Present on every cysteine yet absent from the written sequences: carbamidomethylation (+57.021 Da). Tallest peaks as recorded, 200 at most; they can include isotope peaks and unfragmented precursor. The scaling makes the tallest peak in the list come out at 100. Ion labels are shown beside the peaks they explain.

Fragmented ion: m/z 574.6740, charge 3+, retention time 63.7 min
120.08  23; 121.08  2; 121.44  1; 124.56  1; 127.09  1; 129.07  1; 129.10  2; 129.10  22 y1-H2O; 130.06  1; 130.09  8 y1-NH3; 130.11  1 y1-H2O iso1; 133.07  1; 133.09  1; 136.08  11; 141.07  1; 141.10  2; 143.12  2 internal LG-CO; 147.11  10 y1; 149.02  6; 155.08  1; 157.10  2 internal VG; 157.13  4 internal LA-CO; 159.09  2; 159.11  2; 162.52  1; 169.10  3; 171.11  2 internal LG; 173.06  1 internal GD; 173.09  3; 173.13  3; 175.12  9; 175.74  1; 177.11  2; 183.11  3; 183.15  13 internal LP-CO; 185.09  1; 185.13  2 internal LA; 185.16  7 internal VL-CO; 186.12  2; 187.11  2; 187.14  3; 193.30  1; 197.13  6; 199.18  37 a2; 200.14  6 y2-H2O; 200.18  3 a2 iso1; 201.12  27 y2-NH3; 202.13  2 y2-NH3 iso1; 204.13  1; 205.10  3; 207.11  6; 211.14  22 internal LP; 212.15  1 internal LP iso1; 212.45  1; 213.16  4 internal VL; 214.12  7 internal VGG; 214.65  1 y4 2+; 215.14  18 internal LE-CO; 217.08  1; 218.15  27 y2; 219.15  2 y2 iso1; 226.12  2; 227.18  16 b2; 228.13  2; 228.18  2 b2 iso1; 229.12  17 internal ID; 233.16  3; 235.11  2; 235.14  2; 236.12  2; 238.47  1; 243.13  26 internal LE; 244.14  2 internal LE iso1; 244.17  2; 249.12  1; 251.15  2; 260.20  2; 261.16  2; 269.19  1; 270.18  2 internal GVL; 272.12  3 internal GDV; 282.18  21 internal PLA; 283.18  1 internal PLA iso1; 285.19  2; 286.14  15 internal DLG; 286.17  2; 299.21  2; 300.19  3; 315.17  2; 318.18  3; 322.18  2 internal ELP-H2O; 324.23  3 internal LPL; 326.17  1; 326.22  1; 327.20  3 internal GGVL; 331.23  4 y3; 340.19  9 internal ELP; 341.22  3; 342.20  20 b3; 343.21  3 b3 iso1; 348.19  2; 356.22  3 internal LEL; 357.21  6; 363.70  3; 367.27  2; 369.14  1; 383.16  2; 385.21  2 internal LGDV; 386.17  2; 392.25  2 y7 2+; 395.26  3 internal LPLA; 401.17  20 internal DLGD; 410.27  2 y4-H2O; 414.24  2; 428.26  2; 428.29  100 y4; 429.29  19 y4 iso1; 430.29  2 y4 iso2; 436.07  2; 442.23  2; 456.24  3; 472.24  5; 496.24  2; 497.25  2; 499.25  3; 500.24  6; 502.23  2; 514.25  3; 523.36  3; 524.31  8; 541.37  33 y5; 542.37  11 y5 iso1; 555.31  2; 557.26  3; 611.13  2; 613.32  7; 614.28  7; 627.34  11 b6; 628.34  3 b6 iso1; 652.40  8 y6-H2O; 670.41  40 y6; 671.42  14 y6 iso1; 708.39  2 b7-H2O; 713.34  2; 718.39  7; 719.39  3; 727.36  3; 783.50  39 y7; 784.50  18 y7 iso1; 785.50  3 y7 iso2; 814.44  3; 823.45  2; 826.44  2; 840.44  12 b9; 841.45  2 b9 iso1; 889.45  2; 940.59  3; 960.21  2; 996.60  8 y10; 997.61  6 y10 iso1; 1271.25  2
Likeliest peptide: IIDLGDVGGVLELPLAK (high)
Theoretical neutral mass: 1720.9975 Da
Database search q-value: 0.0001
Species: Aliivibrio salmonicida
Stretches of unproven order: L4-D6

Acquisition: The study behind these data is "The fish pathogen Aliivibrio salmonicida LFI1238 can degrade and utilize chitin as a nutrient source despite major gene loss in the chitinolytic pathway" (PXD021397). Sampled organism(s): Aliivibrio salmonicida LFI1238. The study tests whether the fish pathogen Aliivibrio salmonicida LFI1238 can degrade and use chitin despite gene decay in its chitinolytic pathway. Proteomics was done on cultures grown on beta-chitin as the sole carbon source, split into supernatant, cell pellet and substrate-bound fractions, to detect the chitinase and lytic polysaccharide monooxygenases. Experimental condition: strain: LFI1238; medium: minimal medium with 1% beta-chitin as sole carbon source; time: mid-exponential phase. Digestion of the proteins employed trypsin. Mass spectrometer: Q Exactive. Fragmentation method: HCD.